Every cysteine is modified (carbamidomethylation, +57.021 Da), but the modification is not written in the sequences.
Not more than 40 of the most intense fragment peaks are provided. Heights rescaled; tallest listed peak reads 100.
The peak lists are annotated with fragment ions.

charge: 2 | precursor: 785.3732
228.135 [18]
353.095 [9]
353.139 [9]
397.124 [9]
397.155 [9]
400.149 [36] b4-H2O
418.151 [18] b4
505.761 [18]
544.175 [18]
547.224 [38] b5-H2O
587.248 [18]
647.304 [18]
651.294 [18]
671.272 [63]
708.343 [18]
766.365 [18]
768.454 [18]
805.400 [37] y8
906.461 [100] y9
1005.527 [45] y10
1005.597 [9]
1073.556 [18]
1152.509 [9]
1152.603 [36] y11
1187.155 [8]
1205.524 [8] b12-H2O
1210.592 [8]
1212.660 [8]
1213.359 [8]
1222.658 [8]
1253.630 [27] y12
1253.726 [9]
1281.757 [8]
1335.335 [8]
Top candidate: DSNTFVTASADNTVK (prob. 0.90)
Modified residues: none
Formula: C65H104N18O27
Calculated mass: 1568.7318 Da
Mass error: +0.0 ppm
Cleavages seen: 5 of 14
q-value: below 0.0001
Precursor neutral mass: 1568.732 Da
Residues whose order the peaks leave open: D1-N3, A8-K15

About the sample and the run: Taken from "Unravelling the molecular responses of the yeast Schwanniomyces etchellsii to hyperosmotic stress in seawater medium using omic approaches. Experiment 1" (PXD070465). Sample details: organism: Schwanniomyces etchellsii; strain: CECT 11406; material: yeast cells. Digestion protease: trypsin. Measured on TripleTOF 6600+.